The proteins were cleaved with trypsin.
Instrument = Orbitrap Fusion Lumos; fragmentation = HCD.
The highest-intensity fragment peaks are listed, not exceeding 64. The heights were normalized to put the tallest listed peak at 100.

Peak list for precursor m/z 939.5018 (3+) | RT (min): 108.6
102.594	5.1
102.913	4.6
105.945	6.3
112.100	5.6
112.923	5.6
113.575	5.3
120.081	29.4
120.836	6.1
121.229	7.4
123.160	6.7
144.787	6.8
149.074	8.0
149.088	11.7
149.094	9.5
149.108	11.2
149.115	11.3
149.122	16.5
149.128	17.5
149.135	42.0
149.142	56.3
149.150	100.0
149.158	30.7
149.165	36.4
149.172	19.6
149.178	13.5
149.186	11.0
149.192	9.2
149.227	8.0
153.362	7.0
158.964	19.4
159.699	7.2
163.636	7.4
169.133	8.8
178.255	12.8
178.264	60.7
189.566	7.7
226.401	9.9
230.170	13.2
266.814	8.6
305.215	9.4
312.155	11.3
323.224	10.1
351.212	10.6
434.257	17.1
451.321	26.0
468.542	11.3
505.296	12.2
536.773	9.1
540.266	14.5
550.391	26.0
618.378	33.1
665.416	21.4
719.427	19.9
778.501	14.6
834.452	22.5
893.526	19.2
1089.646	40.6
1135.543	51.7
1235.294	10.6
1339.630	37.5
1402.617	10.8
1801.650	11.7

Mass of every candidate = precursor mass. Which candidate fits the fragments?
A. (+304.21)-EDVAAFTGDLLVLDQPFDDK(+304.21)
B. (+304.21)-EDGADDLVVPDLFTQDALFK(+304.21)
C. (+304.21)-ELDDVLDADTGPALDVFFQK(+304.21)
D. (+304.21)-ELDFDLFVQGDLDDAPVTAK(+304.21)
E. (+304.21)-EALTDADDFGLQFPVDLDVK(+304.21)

Option E.

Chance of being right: 99%
Annotated peaks: {"451.321": "y1+", "550.391": "y2+", "665.416": "y3+", "778.501": "y4+", "893.526": "y5+", "1089.646": "y7+", "434.257": "b1+", "505.296": "b2+", "618.378": "b3+", "719.427": "b4+", "834.452": "b5+", "1135.543": "b8+", "1339.630": "b10+", "312.155": "int PVD", "540.266": "int PVDLD", "120.081": "imm(F)", "305.215": "cleaved tag"}